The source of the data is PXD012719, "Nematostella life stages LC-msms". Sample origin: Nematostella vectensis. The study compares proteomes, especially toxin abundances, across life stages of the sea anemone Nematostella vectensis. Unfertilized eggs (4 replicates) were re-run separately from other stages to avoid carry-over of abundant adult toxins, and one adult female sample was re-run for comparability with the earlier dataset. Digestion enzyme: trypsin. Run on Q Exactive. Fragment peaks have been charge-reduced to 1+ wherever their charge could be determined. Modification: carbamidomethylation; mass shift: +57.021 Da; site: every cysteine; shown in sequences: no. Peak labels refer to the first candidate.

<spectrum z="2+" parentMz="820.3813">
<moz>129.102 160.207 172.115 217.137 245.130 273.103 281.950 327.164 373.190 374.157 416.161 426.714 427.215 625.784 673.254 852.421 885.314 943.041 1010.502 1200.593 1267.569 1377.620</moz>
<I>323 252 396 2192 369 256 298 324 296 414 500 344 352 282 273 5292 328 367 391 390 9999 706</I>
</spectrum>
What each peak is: 374.157 (y3), 852.421 (y7), 426.714 (y7^2), 1010.502 (y9), 1267.569 (y11), 245.130 (b2), 373.190 (b3), 625.784 (y11-17^2), 1377.620 (y12-18), 217.137 (a2), 416.161 (int PCGT), 427.215 (y7^2 iso1)
Likeliest peptide: MLQPCGTPPQRPEE [fairly confident]
Modified residues: only the fixed ones; Elemental formula: C68H110N20O23S2; Intensity explained: 87%; Backbone bonds with an ion: 5 of 13; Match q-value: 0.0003; Neutral mass: 1638.748 Da; Residues whose order the peaks leave open: M1-L2, P4-C5, G6-T7, P8-R11, P12-E14